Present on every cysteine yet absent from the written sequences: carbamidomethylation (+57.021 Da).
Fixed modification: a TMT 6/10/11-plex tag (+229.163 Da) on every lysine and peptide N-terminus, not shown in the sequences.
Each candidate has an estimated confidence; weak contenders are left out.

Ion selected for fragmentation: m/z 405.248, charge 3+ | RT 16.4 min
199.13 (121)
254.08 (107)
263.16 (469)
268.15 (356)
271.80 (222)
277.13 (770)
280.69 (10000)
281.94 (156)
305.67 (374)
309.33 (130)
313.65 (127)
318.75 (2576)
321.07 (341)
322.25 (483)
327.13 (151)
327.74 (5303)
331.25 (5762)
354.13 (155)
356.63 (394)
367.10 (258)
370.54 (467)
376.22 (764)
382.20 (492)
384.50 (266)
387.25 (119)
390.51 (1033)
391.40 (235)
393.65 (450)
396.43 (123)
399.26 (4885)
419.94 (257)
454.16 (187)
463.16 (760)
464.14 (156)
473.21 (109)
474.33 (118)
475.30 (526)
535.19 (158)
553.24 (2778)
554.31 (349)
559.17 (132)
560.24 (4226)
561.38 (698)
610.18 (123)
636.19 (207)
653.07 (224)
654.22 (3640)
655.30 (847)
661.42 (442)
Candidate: HSVTPSK (99%)
Modified residues: only the fixed ones
Molecular formula: C48[13C]8H94N12[15N]2O15
Matched intensity: 82%
Protein: Calsyntenin-3 (Clstn3, Q99JH7)
Position in protein: 382-388
Stretches of unproven order: S2-V3, S6-K7
Identified fragments:
199.13 (121) [n/a]
254.08 (107) [n/a]
263.16 (469) [n/a]
268.15 (356) [n/a]
271.80 (222) [n/a]
277.13 (770) [b3++]
280.69 (10000) [y3++]
281.94 (156) [n/a]
305.67 (374) [n/a]
309.33 (130) [n/a]
313.65 (127) [n/a]
318.75 (2576) [b4-H2O++]
321.07 (341) [n/a]
322.25 (483) [n/a]
327.13 (151) [n/a]
327.74 (5303) [b4++]
331.25 (5762) [y4++]
354.13 (155) [n/a]
356.63 (394) [n/a]
367.10 (258) [b1]
370.54 (467) [n/a]
376.22 (764) [n/a]
382.20 (492) [n/a]
384.50 (266) [n/a]
387.25 (119) [n/a]
390.51 (1033) [n/a]
391.40 (235) [n/a]
393.65 (450) [n/a]
396.43 (123) [n/a]
399.26 (4885) [prec-H2O+++]
419.94 (257) [n/a]
454.16 (187) [n/a]
463.16 (760) [y2]
464.14 (156) [y2 M+1]
473.21 (109) [n/a]
474.33 (118) [n/a]
475.30 (526) [n/a]
535.19 (158) [n/a]
553.24 (2778) [b3]
554.31 (349) [b3 M+1]
559.17 (132) [n/a]
560.24 (4226) [y3]
561.38 (698) [y3 M+1]
610.18 (123) [n/a]
636.19 (207) [n/a]
653.07 (224) [n/a]
654.22 (3640) [b4]
655.30 (847) [b4 M+1]
661.42 (442) [y4]

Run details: Organisms in this study: Homo sapiens and Mus musculus. Recorded for this sample: material: hippocampus; tmt channels: Ubqln2 knockout and wild type littermates mixed; method: TMT10-plex SPS-MS3, Orbitrap Fusion; fraction: 7. Protease used: trypsin. Precursors were fragmented using CID. The fragment scans are low resolution (about ±0.5 m/z).